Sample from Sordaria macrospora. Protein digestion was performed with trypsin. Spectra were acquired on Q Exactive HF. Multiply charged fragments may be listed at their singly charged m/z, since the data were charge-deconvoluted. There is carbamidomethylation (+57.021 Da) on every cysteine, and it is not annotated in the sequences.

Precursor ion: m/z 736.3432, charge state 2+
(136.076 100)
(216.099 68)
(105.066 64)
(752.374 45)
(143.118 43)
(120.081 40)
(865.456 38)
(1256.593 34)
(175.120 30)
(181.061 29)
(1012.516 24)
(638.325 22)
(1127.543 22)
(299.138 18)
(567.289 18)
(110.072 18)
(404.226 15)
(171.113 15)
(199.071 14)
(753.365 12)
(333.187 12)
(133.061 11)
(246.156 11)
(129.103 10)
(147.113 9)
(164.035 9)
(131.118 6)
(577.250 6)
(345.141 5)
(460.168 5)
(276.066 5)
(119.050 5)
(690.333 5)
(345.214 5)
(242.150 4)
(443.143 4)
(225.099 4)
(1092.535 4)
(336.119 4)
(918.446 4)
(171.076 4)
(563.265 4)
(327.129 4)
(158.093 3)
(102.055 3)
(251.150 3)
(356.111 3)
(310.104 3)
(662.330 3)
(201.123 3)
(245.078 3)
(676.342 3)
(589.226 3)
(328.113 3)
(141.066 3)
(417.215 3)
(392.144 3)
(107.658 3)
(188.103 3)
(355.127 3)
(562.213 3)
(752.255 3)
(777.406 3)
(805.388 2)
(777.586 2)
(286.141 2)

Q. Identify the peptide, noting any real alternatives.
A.
1. SQEDFINAYASAR, 0.99

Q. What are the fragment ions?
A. 175.120 [y1]; 246.156 [y2]; 333.187 [y3]; 404.226 [y4]; 567.289 [y5]; 638.325 [y6]; 752.374 [y7]; 865.456 [y8]; 1012.516 [y9]; 1127.543 [y10]; 1256.593 [y11]; 216.099 [b2]; 345.141 [b3]; 460.168 [b4]; 158.093 [y1-NH3]; 199.071 [b2-NH3]; 327.129 [b3-H2O]; 328.113 [b3-NH3]; 443.143 [b4-NH3]; 589.226 [b5-H2O]; 188.103 [a2]; 245.078 [int ED]; 392.144 [int EDF]; 102.055 [imm E]; 120.081 [imm F]; 136.076 [imm Y]

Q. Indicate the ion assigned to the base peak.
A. Assignment for m/z 136.076: imm Y, i.e. the immonium ion of tyrosine.